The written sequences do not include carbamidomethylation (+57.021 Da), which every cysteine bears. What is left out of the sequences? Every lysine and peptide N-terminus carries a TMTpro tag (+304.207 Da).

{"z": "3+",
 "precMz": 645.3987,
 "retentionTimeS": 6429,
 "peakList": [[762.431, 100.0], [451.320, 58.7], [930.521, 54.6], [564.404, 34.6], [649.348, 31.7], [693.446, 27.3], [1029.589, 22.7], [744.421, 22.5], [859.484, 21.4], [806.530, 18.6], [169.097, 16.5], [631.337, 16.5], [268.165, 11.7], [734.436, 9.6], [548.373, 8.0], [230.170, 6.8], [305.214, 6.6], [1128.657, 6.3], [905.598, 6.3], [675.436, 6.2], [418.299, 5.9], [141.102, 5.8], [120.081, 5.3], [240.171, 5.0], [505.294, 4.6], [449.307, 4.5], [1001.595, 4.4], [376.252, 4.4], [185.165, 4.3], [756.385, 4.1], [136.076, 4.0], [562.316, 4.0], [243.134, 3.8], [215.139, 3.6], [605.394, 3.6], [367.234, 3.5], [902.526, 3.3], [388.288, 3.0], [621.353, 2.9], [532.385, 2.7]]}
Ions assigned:
ion	m/z
y1+ +K	451.320
y2+ +I	564.404
y3+ +E	693.446
y4+ +I	806.530
y5+ +V	905.598
b1+ +A	376.252
b2+ +E	505.294
b3+ +G	562.316
b4+ +S	649.348
b5+ +L	762.431
b6+ +P	859.484
b7+ +A	930.521
b8+ +V	1029.589
b9+ +V	1128.657
y3-H2O+	675.436
b4-H2O+	631.337
b5-H2O+	744.421
a4+	621.353
a5+	734.436
a7+	902.526
a8+	1001.595
internal PA-CO	141.102
internal PA	169.097
internal IE-CO	215.139
internal IE	243.134
internal PAV	268.165
internal PAVV	367.234
cleaved tag	305.214
Sequences that fit: {"AEGSLPAVVIEIK": "secure"}
Elemental formula: C76[13C]14H154N16[15N]4O25
Error: -0.1 ppm
Explained intensity: 90%
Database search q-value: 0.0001
Order not shown by the fragments: none

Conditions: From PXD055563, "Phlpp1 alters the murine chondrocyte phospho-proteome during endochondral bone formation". The sample was taken from Mus musculus. Conditions of this sample: material: chondrocytes; extract: total protein (unenriched); fraction: 07. Proteins were cut into peptides with trypsin. Acquired on Orbitrap Fusion Lumos.